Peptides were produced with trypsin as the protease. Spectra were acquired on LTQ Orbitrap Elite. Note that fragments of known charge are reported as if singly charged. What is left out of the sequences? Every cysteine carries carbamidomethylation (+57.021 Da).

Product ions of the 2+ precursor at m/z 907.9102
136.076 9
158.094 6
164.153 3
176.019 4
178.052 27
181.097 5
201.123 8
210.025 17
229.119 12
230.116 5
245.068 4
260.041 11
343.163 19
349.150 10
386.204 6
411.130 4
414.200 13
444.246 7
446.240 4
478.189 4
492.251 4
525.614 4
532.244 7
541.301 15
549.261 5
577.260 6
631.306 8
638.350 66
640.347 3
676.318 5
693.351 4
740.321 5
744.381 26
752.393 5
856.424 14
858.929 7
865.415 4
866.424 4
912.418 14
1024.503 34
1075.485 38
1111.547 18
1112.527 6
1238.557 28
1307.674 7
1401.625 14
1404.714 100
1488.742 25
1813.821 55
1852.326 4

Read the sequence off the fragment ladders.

Precursor (2+) at m/z 907.9102: neutral mass 1813.806 Da.

y series, read from the C-terminus, starting from water plus a proton (19.018):
y ion 444.246: +425.228 = an open gap
y ion 541.301: +97.055 = P
y ion 638.350: +97.049 = P
y ion 752.393: +114.043 = N
y ion 912.418: +160.025 = C(+57.02)
y ion 1075.485: +163.067 = Y
y ion 1238.557: +163.072 = Y
y ion 1401.625: +163.068 = Y
From the final y ion to the full peptide (MH+): 413.19 = an open gap

Reading the b ions from the N-terminus, with a proton (1.007) as the start:
b2 229.119: +228.112 = a gap that could be D + L/I, or E + V, or M + P
b3 343.163: +114.044 = N
b4 414.200: +71.037 = A
b5 577.260: +163.060 = Y
b6 740.321: +163.061 = Y

What the steps support is [228.112]NAYYYCNPP[425.228]; they leave the rest open.

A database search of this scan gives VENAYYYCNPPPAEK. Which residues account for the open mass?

228.112 Da is VE, whose residues add up to 228.111.
425.228 Da is PAEK, whose residues add up to 425.227.
Calculated mass 1813.798 Da; observed 1813.806 Da.

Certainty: almost certain
Fragment ions: {"136.076": "imm Y", "201.123": "a2", "229.119": "b2", "343.163": "b3", "349.150": "internal NAY", "386.204": "a4", "414.200": "b4", "444.246": "y4", "541.301": "y5", "577.260": "b5", "638.350": "y6", "740.321": "b6", "752.393": "y7", "912.418": "y8", "1075.485": "y9", "1238.557": "y10", "1401.625": "y11"}